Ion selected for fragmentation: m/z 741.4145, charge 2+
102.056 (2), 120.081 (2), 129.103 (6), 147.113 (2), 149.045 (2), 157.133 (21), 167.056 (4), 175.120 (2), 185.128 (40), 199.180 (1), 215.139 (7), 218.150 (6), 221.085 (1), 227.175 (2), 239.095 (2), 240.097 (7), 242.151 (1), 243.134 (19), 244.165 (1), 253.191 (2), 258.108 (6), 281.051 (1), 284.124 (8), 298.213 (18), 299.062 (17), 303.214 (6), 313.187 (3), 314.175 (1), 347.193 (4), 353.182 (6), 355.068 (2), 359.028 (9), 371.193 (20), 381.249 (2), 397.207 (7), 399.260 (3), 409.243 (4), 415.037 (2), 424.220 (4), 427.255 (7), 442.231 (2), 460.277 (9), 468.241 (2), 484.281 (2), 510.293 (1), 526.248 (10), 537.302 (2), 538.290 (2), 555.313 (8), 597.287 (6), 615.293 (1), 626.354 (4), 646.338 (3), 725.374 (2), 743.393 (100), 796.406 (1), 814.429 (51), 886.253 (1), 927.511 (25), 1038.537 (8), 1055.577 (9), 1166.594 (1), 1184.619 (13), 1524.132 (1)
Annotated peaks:
y1	147.113
y2	218.150
y3	347.193
y4	460.277
y6	646.338
y7	743.393
y8	814.429
y9	927.511
y10	1055.577
y11	1184.619
b2	185.128
b3	298.213
b4	427.255
b5	555.313
y1-H2O	129.103
y7-H2O	725.374
y10-NH3	1038.537
y11-H2O	1166.594
b4-H2O	409.243
b5-H2O	537.302
b5-NH3	538.290
a2	157.133
a4	399.260
internal LL-CO	199.180
internal LE-CO	215.139
internal LL	227.175
internal EQ-H2O	240.097
internal QL	242.151
internal LE	243.134
internal EQ	258.108
internal PGE	284.124
internal QLA	313.187
internal LEQ-H2O	353.182
internal LEQ	371.193
internal PGEL	397.207
internal EQLA	442.231
internal PGELE	526.248
internal PGELEA	597.287
imm(E)	102.056
Peptide: ALLEQLAPGELEAK
Chance of being right: 99%
Modified residues: none; Calculated monoisotopic mass: 1480.8137 Da; Error: +0.5 ppm; Backbone bonds with an ion: 11 of 13; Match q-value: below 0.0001; From protein: Glutamate--tRNA ligase (gltX, A0A060HN78); Organism: Nitrososphaera viennensis; Measured neutral mass: 1480.814 Da; Order not fixed by the main ion series: A1-L2, G9-E10

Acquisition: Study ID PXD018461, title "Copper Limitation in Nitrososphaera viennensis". The sample comes from Nitrososphaera viennensis EN76. Experimental condition: strain: EN76; material: cells; treatment: copper limitation (TETA chelator); time: 13 days; extract: TRIzol protein extract. The peptides result from digestion with trypsin. MS used: Q Exactive Plus. Where isotope peaks gave a fragment's charge, it was converted to its singly charged m/z.